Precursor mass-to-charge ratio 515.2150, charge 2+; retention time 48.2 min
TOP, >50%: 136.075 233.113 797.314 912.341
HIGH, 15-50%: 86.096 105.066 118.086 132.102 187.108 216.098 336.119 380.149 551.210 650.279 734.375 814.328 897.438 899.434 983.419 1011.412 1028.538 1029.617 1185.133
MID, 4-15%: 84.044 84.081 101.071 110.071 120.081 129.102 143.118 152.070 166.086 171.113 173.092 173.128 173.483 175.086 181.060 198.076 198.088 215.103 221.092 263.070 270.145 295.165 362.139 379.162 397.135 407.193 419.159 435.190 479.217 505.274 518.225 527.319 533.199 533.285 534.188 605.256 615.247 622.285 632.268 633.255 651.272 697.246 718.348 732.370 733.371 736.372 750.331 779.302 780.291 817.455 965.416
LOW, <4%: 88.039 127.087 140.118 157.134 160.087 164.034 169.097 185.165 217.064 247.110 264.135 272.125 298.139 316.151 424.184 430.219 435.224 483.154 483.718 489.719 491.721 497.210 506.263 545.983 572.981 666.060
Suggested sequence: SQYGDVM[+15.9949]DV
Reliability: 0.99
Other candidates: none close
Modified residues: oxidation on M7
Elemental formula: C42H64N10O18S
Calculated mass: 1028.4121 Da
Precursor mass error: +3.3 ppm
Intensity explained: 52%
Backbone bonds with an ion: 6 of 8
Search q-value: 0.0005
Protein match: TAR DNA-binding protein 43 (TARDBP, Q13148)
Species: Homo sapiens
Peak assignments: 84.04 -> Imm-Q-NH3, 88.04 -> Imm-D, 101.07 -> Imm-Q, 118.09 -> y1, 136.08 -> Imm-Y, 198.09 -> b2-H2O, 215.10 -> y2-H2O, 216.10 -> b2, 221.09 -> internal YG, 233.11 -> y2, 247.11 -> internal VM[+15.9949], 263.07 -> internal M[+15.9949]D, 272.13 -> internal GDV, 316.15 -> y3-CH4SO, 336.12 -> internal YGD, 362.14 -> b3-NH3, 379.16 -> b3, 380.15 -> y3, 419.16 -> b4-NH3, 435.19 -> internal YGDV, 479.22 -> y4, 533.20 -> b5-H2O, 534.19 -> b5-NH3, 551.21 -> b5, 622.29 -> a6, 632.27 -> b6-H2O, 633.26 -> b6-NH3, 650.28 -> b6, 651.27 -> y6, 750.33 -> y7-CH4SO, 779.30 -> b7-H2O, 780.29 -> b7-NH3, 797.31 -> b7, 814.33 -> y7, 912.34 -> b8

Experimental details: Species of origin: Homo sapiens. The sample: run type: fraction series; strain: SK-N-MC expressing HLA-A*02:01; material: cells; health: Ewing sarcoma; treatment: untreated; extract: HLA class I peptides (bb7.2 immunoprecipitation); fraction: 8. These are peptides measured without any protease digest. MS instrument: Orbitrap Fusion.